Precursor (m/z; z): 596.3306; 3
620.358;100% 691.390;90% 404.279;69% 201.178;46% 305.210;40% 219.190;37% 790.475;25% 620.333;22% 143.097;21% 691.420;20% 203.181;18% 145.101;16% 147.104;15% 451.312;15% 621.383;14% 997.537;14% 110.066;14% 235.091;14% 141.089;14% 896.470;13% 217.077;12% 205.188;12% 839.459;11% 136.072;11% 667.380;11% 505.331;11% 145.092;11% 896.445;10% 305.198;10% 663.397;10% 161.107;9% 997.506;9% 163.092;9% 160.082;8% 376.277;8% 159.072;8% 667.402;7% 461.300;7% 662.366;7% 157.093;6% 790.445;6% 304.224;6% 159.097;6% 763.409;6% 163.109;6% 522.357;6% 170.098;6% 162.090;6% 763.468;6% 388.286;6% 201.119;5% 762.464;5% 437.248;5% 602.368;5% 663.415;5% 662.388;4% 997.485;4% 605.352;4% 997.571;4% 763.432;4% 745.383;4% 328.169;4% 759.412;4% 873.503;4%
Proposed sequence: (itraq8)-VTDAVTGGDK(itraq8)TD
Conf.: very high
Modified residues: an iTRAQ 8-plex tag on the N-terminus and an iTRAQ 8-plex tag on K10
Formula: C61[13C]14H127N19[15N]2O28
Calculated monoisotopic mass: 1785.9570 Da
Precursor error: +7.3 ppm
Explained intensity: 39%
Backbone bonds with an ion: 8 of 11
Protein: Uncharacterized protein (DS421_19g665770, A0A6B9VBK0)
Location: 144-155
What each peak is:
mz,ion
235.091,y(2)
404.279,b(1)
505.331,b(2)
620.358,b(3)
663.397,a(4)
667.402,y(3)
691.390,b(4)
762.464,a(5)
790.475,b(5)
873.503,b(6)-H2O
896.470,y(6)
997.506,y(7)

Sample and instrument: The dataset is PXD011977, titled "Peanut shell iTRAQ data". Sample source (organism): Arachis hypogaea. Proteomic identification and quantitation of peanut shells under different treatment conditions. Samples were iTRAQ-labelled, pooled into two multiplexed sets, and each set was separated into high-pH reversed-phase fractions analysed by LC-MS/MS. Recorded for this sample: run type: fraction series; material: shell; extract: high-pH reversed-phase peptide fraction; itraq channels: mixed treatment conditions. Digestion enzyme: trypsin. The spectra were recorded on TripleTOF 5600.